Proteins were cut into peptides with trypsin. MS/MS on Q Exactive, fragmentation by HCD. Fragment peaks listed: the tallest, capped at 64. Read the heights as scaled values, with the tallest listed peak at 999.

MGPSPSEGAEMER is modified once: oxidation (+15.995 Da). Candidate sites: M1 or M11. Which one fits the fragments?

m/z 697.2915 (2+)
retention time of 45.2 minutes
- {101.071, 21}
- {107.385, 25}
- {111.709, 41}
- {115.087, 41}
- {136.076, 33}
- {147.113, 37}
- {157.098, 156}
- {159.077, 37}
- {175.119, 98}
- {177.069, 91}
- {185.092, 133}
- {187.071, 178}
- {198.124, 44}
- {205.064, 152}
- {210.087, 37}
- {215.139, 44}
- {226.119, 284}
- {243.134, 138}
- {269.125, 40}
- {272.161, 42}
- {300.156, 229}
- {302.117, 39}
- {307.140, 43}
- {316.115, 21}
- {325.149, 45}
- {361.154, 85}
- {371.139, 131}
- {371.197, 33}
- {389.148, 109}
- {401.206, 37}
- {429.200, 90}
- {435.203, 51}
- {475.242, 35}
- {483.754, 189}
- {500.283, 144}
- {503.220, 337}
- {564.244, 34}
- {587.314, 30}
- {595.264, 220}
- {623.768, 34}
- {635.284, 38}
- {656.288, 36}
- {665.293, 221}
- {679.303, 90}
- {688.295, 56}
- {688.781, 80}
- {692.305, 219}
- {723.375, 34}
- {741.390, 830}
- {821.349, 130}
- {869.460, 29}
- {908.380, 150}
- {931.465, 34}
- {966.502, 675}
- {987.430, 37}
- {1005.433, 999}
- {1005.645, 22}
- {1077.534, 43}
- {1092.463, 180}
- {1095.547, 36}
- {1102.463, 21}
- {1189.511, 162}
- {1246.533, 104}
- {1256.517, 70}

Assigned site M1: M[+15.9949]GPSPSEGAEMER. Compatible with y9++ at 503.220, y11++ at 595.264 and y9 at 1005.433: M1. Not compatible: M11.

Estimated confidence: 99%
Explained peaks: 157.10 [int. PS-CO]; 159.08 [int. EG-CO]; 175.12 [y1]; 177.07 [a2]; 185.09 [int. PS]; 187.07 [int. EG]; 205.06 [b2]; 302.12 [b3]; 325.15 [b4-CH4SO]; 361.15 [a4]; 371.14 [b4-H2O]; 389.15 [b4]; 435.20 [y3]; 503.22 [y9++]; 564.24 [y4]; 595.26 [y11++]; 623.77 [y12++]; 635.28 [y5]; 665.29 [prec-CH4SO++]; 688.30 [prec-H2O++]; 688.78 [prec-NH3++]; 692.31 [y6]; 821.35 [y7]; 908.38 [y8]; 987.43 [y9-H2O]; 1005.43 [y9]; 1092.46 [y10]; 1189.51 [y11]; 1246.53 [y12]